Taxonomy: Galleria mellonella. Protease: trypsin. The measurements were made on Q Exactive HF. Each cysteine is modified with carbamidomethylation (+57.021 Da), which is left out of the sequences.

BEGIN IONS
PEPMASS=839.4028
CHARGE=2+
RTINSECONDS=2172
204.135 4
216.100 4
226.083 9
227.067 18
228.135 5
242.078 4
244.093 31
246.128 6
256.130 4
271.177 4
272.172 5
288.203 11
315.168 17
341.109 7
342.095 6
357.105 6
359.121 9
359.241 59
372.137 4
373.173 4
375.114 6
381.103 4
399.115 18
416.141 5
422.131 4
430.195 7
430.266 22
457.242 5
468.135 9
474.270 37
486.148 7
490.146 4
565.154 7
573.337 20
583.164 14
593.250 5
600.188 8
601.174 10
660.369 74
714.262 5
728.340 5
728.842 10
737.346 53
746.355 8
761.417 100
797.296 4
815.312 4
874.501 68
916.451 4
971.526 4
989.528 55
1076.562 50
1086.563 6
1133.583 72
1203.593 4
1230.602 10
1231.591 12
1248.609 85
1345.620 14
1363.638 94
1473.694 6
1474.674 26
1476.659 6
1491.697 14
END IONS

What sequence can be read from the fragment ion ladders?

In neutral form, the 2+ precursor at m/z 839.4028 has a mass of 1676.791 Da.

The y series goes from the C-terminus, and its starting value is water plus a proton (19.018):
y2 288.203: +269.185 = a gap (could be L/I + R, in either order)
y3 359.241: +71.038 = A
y4 474.270: +115.029 = D
y5 573.337: +99.067 = V
y6 660.369: +87.032 = S
y7 761.417: +101.048 = T
y8 874.501: +113.084 = L/I
y9 989.528: +115.027 = D
y10 1076.562: +87.034 = S
y11 1133.583: +57.021 = G
y12 1248.609: +115.026 = perhaps D
y13 1363.638: +115.029 = D
y14 1491.697: +128.059 = Q
From the end of the y ladder to the whole peptide (MH+): 186.10 = a gap (could be S + V, in either order)

Beginning at a proton (1.007), read the b ions from the N-terminus:
b 315.168: +314.161 = a gap (could be K + W, in either order)
b 430.195: +115.027 = D

Result: [186.10]QD[115.026]GSDLTSVDA[269.185], incomplete where a mass is shown. Any L could be I.

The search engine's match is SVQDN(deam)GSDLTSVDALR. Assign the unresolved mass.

186.10: SV, 186.100 by calculation
115.026: N(deam), 115.027 by calculation
269.185: LR, 269.185 by calculation
The whole peptide comes to 1676.785 Da, against 1676.791 measured.

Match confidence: 99%
Identified fragments: y_2 (288.203); y_3 (359.241); y_4 (474.270); y_5 (573.337); y_6 (660.369); y_7 (761.417); y_8 (874.501); y_9 (989.528); y_10 (1076.562); y_11 (1133.583); y_12 (1248.609); y_13 (1363.638); y_14 (1491.697); y_14++ (746.355); b_3 (315.168); b_4 (430.195); y_2-NH3 (271.177); y_4-NH3 (457.242); y_9-H2O (971.526); y_12-H2O (1230.602); y_12-NH3 (1231.591); y_13-H2O (1345.620); y_14-H2O (1473.694); y_14-NH3 (1474.674); y_14-H2O++ (737.346); int QD-CO (216.100); int VQ (228.135); int QD (244.093); int QDN(deam) (359.121); int GSDL (373.173); int DN(deam)GS (375.114); int QDN(deam)G (416.141)